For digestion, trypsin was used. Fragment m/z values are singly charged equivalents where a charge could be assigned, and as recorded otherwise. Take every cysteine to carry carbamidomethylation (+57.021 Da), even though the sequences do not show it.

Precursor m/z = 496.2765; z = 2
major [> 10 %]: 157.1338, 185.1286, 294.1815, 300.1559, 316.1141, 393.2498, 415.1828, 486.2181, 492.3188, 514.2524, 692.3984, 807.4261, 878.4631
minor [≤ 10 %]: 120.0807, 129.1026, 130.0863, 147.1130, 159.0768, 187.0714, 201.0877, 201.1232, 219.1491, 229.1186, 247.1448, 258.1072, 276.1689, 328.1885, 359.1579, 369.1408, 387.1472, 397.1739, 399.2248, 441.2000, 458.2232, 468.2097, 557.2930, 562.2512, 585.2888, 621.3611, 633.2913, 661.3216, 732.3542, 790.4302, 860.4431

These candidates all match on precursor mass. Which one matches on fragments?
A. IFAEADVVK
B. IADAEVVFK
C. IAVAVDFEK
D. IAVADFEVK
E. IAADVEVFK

Candidate B. Matched b and y ions per candidate: 2 for A, 10 for B, 4 for C, 4 for D and 7 for E.

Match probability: 0.99
Assigned peaks: 147.11 -> y1 | 294.18 -> y2 | 393.25 -> y3 | 492.32 -> y4 | 621.36 -> y5 | 692.40 -> y6 | 807.43 -> y7 | 878.46 -> y8 | 185.13 -> b2 | 300.16 -> b3 | 129.10 -> y1-H2O | 130.09 -> y1-NH3 | 276.17 -> y2-H2O | 157.13 -> a2 | 159.08 -> internal AD-CO | 187.07 -> internal AD | 201.09 -> internal AE | 201.12 -> internal EV-CO | 219.15 -> internal VF-CO | 229.12 -> internal EV | 247.14 -> internal VF | 258.11 -> internal ADA | 316.11 -> internal DAE | 328.19 -> internal EVV | 399.22 -> internal AEVV | 415.18 -> internal DAEV | 120.08 -> imm. F